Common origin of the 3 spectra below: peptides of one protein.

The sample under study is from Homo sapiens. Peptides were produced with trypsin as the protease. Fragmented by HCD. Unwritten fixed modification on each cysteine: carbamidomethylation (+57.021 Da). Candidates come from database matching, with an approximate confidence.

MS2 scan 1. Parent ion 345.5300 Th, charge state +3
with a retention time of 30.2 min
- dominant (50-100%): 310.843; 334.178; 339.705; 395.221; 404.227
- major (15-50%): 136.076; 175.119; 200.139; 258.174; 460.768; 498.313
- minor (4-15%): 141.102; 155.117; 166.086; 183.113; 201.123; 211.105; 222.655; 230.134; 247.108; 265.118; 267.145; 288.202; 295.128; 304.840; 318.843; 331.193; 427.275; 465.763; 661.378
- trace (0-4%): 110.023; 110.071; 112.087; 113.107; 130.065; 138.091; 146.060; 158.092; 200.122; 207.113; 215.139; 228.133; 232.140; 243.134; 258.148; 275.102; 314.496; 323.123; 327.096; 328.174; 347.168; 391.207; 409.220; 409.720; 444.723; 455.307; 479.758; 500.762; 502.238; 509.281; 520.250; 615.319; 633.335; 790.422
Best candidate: NLEYARLR (99%)
What each peak is: {"immonium R-NH3": 112.087, "immonium Y": 136.076, "y1-NH3+": 158.092, "y1+": 175.119, "a2+": 200.139, "b2-NH3+": 211.105, "LE-CO internal": 215.139, "y3++": 222.655, "b2+": 228.133, "LE internal": 243.134, "y4++": 258.174, "y2+": 288.202, "y5-NH3++": 331.193, "y5++": 339.705, "YAR internal": 391.207, "y6-H2O++": 395.221, "y6++": 404.227, "y3-NH3+": 427.275, "y7++": 460.768, "y4-NH3+": 498.313, "EYAR internal": 520.250, "y5-NH3+": 661.378, "y6-NH3+": 790.422}

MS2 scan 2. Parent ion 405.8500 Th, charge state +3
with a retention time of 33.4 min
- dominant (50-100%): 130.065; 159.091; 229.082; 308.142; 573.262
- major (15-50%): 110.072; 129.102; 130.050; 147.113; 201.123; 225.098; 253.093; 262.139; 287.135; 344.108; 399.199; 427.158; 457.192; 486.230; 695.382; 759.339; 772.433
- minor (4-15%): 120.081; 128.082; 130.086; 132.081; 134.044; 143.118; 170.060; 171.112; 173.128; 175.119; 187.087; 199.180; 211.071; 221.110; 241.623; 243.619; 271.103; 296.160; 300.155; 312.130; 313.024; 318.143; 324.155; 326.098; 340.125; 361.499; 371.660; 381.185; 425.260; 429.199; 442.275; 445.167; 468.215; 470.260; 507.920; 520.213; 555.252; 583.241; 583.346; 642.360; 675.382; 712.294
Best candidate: (+42.01)-DADLWSSHDK (99%)
What each peak is: {"immonium H": 110.072, "y1-H2O+": 129.102, "a1+": 130.050, "y1-NH3+": 130.086, "y1+": 147.113, "immonium W": 159.091, "b2-H2O+": 211.071, "SH internal": 225.098, "b2+": 229.082, "y4++": 243.619, "HD internal": 253.093, "y2+": 262.139, "y5++": 287.135, "ADL internal": 300.155, "SSH internal": 312.130, "b3-H2O+": 326.098, "SHD internal": 340.125, "b3+": 344.108, "y6-NH3++": 371.660, "y3-H2O+": 381.185, "y3+": 399.199, "SSHD internal": 427.158, "a4+": 429.199, "b4+": 457.192, "y4-H2O+": 468.215, "y4+": 486.230, "y5-H2O+": 555.252, "y5+": 573.262, "b6-H2O+": 712.294, "y6+": 759.339}

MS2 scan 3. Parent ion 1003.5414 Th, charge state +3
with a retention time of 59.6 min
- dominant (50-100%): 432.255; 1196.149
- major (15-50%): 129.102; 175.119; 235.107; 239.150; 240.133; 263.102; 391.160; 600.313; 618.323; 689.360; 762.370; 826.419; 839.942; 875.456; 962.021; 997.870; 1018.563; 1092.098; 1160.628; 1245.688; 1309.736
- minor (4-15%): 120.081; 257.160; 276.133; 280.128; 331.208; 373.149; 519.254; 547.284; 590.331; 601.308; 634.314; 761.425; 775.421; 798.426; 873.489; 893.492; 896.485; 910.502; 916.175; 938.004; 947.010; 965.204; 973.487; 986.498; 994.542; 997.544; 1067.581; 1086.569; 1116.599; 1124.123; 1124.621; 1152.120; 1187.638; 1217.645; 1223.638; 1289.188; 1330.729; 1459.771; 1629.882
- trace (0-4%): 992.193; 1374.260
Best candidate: DFQKVAHFIHRGIELTLQIQSDTGVR (99%)
What each peak is: {"immonium F": 120.081, "y1+": 175.119, "a2+": 235.107, "y2-NH3+": 257.160, "b2+": 263.102, "FQ internal": 276.133, "y3+": 331.208, "b3-H2O+": 373.149, "b3+": 391.160, "y4+": 432.255, "b4+": 519.254, "y5+": 547.284, "a5+": 590.331, "b5-H2O+": 600.313, "b5+": 618.323, "y6+": 634.314, "b6+": 689.360, "y7+": 762.370, "b13++": 775.421, "a7+": 798.426, "b7+": 826.419, "b14++": 839.942, "y23+++": 873.489, "y8+": 875.456, "y16++": 893.492, "b15++": 896.485, "y24+++": 916.175, "b16-H2O++": 938.004, "b16++": 947.010, "y17++": 962.021, "b8+": 973.487, "b17-H2O++": 994.542, "precursor-NH3+++": 997.870, "y18++": 1018.563, "b18++": 1067.581, "b9+": 1086.569, "y19++": 1092.098, "y10+": 1116.599, "b19++": 1124.123, "b19++ M+1": 1124.621, "y20-NH3++": 1152.120, "y20++": 1160.628, "y21-NH3++": 1187.638, "y21++": 1196.149, "y11+": 1217.645, "b10+": 1223.638, "y22++": 1245.688, "b22++": 1289.188, "y23++": 1309.736, "y12+": 1330.729, "y13+": 1459.771, "y15+": 1629.882}

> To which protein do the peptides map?
Serine hydroxymethyltransferase, cytosolic (SHMT1, P34896).

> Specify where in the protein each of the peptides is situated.
DADLWSSHDK (11-20), NLEYARLR (208-215), DFQKVAHFIHRGIELTLQIQSDTGVR (417-442).

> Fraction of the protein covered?
The protein has 483 residues and they cover 44 of them (9%).